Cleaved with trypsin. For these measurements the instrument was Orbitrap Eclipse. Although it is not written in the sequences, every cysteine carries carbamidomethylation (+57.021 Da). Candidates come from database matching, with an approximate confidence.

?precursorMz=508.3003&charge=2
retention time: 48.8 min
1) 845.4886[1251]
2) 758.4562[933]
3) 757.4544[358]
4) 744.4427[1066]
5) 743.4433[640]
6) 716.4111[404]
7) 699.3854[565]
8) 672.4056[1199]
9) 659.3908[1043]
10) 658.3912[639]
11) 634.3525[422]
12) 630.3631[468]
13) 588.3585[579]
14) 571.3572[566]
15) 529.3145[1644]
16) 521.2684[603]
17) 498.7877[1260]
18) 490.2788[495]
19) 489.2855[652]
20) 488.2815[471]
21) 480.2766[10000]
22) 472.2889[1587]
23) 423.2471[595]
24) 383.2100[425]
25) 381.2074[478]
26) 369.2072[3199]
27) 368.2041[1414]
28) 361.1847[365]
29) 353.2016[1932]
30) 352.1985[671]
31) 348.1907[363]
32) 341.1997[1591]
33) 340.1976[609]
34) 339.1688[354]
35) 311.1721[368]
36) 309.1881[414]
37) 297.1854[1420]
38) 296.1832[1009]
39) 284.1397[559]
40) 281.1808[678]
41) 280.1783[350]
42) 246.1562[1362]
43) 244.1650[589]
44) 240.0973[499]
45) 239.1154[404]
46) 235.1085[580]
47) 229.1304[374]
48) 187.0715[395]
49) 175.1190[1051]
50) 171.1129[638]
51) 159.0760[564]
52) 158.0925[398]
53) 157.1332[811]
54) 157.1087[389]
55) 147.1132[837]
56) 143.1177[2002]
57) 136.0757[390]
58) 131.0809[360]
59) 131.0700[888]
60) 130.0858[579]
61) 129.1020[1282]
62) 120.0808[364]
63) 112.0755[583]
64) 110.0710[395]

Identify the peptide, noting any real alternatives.
1) GLTSKPWVK (high, 99%)

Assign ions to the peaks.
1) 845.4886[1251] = y(7)+
2) 758.4562[933] = n/a
3) 757.4544[358] = n/a
4) 744.4427[1066] = y(6)+
5) 743.4433[640] = n/a
6) 716.4111[404] = n/a
7) 699.3854[565] = n/a
8) 672.4056[1199] = n/a
9) 659.3908[1043] = n/a
10) 658.3912[639] = n/a
11) 634.3525[422] = n/a
12) 630.3631[468] = n/a
13) 588.3585[579] = n/a
14) 571.3572[566] = n/a
15) 529.3145[1644] = y(4)+
16) 521.2684[603] = n/a
17) 498.7877[1260] = n/a
18) 490.2788[495] = n/a
19) 489.2855[652] = n/a
20) 488.2815[471] = n/a
21) 480.2766[10000] = n/a
22) 472.2889[1587] = n/a
23) 423.2471[595] = y(7)++
24) 383.2100[425] = n/a
25) 381.2074[478] = n/a
26) 369.2072[3199] = n/a
27) 368.2041[1414] = n/a
28) 361.1847[365] = n/a
29) 353.2016[1932] = n/a
30) 352.1985[671] = n/a
31) 348.1907[363] = n/a
32) 341.1997[1591] = n/a
33) 340.1976[609] = n/a
34) 339.1688[354] = n/a
35) 311.1721[368] = n/a
36) 309.1881[414] = n/a
37) 297.1854[1420] = n/a
38) 296.1832[1009] = n/a
39) 284.1397[559] = n/a
40) 281.1808[678] = n/a
41) 280.1783[350] = n/a
42) 246.1562[1362] = n/a
43) 244.1650[589] = a(3)+
44) 240.0973[499] = n/a
45) 239.1154[404] = n/a
46) 235.1085[580] = n/a
47) 229.1304[374] = n/a
48) 187.0715[395] = n/a
49) 175.1190[1051] = n/a
50) 171.1129[638] = b(2)+
51) 159.0760[564] = n/a
52) 158.0925[398] = n/a
53) 157.1332[811] = n/a
54) 157.1087[389] = n/a
55) 147.1132[837] = y(1)+
56) 143.1177[2002] = a(2)+
57) 136.0757[390] = n/a
58) 131.0809[360] = n/a
59) 131.0700[888] = n/a
60) 130.0858[579] = y(1)-NH3+
61) 129.1020[1282] = y(1)-H2O+
62) 120.0808[364] = n/a
63) 112.0755[583] = n/a
64) 110.0710[395] = n/a

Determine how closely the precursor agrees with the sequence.
Error in ppm: -0.2 (calculated m/z 508.3004).